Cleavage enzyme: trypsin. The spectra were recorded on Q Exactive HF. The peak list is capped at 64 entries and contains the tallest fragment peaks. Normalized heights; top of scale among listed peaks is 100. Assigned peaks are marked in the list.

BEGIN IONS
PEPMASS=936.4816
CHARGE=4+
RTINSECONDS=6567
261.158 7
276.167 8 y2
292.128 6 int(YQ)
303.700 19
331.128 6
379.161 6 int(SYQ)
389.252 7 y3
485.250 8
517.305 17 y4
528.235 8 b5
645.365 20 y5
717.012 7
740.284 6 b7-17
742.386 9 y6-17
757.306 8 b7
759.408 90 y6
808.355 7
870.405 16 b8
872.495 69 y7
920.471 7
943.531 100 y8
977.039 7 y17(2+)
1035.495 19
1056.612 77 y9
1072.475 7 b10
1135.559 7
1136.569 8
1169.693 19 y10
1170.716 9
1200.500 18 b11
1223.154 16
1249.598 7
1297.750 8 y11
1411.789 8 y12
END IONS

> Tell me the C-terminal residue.
Arginine, i.e. R.

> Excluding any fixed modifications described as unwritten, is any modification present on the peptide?
None to report.

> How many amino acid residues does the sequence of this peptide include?
Residues: 33.

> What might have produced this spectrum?
LDNNADNLSDQVSYQLEVANKNQLLAINQQLTR - confident, 99%

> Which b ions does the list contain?
b5, b7, b8, b10 and b11.